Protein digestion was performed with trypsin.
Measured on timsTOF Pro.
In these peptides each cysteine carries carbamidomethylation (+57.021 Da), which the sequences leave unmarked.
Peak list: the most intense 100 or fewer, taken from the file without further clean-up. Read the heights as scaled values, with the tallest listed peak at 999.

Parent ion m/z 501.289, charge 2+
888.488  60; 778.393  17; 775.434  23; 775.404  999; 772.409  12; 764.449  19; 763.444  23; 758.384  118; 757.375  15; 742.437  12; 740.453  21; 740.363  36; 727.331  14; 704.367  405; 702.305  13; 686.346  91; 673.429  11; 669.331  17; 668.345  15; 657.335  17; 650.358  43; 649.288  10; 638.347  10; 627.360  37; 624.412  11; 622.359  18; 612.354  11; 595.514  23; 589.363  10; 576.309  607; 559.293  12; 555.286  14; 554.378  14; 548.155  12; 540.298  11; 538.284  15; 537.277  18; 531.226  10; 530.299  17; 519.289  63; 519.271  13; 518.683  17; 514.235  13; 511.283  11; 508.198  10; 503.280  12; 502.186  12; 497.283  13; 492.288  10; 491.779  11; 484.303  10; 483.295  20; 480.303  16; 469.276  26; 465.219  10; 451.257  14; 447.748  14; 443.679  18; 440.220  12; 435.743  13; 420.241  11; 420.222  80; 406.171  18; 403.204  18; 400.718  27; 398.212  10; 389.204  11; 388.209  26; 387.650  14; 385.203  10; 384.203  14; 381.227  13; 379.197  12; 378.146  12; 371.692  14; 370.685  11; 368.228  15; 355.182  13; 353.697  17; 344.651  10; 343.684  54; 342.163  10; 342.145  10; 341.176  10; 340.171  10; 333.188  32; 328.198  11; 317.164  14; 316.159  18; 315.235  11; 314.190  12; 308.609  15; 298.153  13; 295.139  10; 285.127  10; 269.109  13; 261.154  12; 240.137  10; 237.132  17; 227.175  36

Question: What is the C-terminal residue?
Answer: That is arginine (R).

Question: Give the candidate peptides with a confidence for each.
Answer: {"LIAQGVSSAR": 0.99}

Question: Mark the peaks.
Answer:
b2	227.18
y3-NH3	316.16
y3	333.19
y7-H2O++	343.68
y8-H2O++	379.20
y8++	388.21
y4	420.22
y9-H2O++	435.74
b5	483.30
b5 M+1	484.30
parent-H2O++	492.29
y5	519.29
y6	576.31
y7	704.37
y8-NH3	758.38
y8	775.40
y9	888.49

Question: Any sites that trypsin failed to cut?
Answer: Missed sites: 0.

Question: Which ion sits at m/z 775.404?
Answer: Identity of m/z 775.404: y8 - the last 8 residues (AQGVSSAR), charge 1+.

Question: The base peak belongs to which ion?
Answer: The ion y8 gives the peak at m/z 775.404; it corresponds to the last 8 residues (AQGVSSAR), charge 1+.

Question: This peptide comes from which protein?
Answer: Peptidoglycan-associated lipoprotein (pal, A0A0H3CC28), residues 143 to 152.